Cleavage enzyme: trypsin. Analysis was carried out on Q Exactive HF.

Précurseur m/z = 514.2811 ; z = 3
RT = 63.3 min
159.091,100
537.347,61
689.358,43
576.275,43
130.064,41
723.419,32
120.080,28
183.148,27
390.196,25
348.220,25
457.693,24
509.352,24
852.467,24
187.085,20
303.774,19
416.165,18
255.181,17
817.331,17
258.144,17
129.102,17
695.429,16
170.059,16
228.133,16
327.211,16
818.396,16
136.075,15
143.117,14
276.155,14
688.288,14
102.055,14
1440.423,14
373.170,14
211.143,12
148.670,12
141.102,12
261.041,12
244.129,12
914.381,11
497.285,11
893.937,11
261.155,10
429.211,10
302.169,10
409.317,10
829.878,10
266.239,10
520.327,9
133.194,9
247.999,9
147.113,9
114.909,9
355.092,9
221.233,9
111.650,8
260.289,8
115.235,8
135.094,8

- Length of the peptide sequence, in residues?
  A total of 12 residues.

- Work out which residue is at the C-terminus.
  K, lysine.

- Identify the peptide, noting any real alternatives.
  * GLRPLWELWNEK	confident, 99%

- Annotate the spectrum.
  y1: 147.113
y2: 276.155
y3: 390.196
y4: 576.275
y5: 689.358
y6: 818.396
b3: 327.211
b5: 537.347
b6: 723.419
b7: 852.467
y1-H2O: 129.102
y2-H2O: 258.144
y3-NH3: 373.170
y3-NH3 2+: 187.085
b5-NH3: 520.327
a2: 143.117
a5: 509.352
a6: 695.429
int. PL-CO: 183.148
int. PL: 211.143
int. LWE: 429.211
Imm-E: 102.055
Imm-W: 159.091

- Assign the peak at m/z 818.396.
  Ion: y6. m/z: 818.396. Corresponds to the last 6 residues (ELWNEK), charge 1+.